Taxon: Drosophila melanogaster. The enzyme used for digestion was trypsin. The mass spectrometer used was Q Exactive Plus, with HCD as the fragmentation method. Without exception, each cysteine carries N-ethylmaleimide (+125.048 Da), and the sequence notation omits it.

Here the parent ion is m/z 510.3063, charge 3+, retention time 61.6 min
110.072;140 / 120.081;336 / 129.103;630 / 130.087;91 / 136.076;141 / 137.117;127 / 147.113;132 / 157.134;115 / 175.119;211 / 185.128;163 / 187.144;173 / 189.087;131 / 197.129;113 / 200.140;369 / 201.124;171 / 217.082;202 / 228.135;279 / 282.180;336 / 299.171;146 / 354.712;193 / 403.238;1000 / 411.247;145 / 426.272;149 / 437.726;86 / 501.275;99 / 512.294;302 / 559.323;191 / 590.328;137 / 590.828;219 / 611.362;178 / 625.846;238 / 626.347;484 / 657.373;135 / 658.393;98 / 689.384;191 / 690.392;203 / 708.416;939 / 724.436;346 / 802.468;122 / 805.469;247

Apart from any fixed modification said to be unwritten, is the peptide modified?
None to report.

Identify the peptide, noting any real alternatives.
NLAKPSLPPVTVHR
Probability correct: 99%
Other possibilities: n/a

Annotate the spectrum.
403.238 y7 2+, 708.416 y6, 200.140 a2, 724.436 b7, 512.294 y4, 228.135 b2, 805.469 y7, 175.119 y1, 354.712 y6 2+, 201.124 int(SL), 185.128 int(LA), 426.272 int(KPSL), 299.171 b3, 411.247 y3, 110.072 imm. H, 157.134 int(LA-CO), 197.129 int(PV)

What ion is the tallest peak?
m/z 403.238: y7 2+, the last 7 residues (PPVTVHR), charge 2+.

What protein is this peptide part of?
Phosphatidylinositol glycan anchor biosynthesis class T (PIG-T, Q9W3G0), residues 342 to 355.

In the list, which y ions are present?
y1, y3, y4, y6 and y7.